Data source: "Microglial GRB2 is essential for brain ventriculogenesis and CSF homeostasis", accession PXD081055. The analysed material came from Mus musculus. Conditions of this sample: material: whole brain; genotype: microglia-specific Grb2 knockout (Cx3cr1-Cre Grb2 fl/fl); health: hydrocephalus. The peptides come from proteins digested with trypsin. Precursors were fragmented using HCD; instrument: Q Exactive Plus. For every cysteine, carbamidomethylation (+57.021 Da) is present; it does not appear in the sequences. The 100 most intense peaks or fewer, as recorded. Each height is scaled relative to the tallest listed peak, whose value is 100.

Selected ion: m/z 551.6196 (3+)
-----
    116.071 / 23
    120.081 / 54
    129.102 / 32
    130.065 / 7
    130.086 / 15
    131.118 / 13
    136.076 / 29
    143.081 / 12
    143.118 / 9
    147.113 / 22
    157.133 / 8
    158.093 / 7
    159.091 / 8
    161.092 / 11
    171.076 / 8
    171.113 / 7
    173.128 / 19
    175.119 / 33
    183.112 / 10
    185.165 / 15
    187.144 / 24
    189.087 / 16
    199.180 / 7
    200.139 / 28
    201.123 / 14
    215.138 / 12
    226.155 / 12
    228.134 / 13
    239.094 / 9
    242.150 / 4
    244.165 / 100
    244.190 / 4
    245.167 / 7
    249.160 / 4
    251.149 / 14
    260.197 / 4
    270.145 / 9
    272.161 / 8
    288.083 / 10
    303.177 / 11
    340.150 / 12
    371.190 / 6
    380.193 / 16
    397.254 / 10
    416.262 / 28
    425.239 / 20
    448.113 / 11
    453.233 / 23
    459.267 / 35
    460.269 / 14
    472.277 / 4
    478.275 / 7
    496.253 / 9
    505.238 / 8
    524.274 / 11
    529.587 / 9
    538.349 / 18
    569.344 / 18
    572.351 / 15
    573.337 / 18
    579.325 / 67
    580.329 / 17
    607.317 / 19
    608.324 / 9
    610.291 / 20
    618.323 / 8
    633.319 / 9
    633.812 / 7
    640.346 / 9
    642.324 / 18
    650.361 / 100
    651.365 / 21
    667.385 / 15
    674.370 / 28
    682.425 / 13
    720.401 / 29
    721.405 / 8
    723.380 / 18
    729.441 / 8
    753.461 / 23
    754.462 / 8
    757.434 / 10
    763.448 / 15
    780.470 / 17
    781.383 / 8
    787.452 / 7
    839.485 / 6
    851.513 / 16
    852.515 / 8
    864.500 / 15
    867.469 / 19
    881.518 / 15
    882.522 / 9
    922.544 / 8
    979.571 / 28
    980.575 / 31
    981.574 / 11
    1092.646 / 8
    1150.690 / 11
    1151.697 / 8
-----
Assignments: 158.09 is y1-NH3, 175.12 is y1, 538.35 is y4, 650.36 is y5-NH3, 651.37 is y5-NH3 isotope, 667.39 is y5, 763.45 is y6-NH3, 780.47 is y6, 851.51 is y7, 852.52 is y7 isotope, 922.54 is y8, 979.57 is y9, 980.58 is y9 isotope, 981.57 is y9 2nd isotope, 1092.65 is y10
Likeliest peptide: ICDGDLGAALEHLLR
Match confidence: almost certain
Alternative assignments: none in contention
Calculated mass: 1651.8352 Da | Precursor error: +1.1 ppm | Intensity explained: 20% | Backbone bonds with an ion: 8 of 14 | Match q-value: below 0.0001 | Measured neutral mass: 1651.837 Da
Apparently also in the isolation window: NIIHELFLTTLDPK (3+), giving 147.11 is y1, 228.13 is b2, 244.17 is y2, 472.28 is y4, 478.28 is b4, 607.32 is b5, 674.37 is y6, 720.40 is b6, 787.45 is y7, 867.47 is b7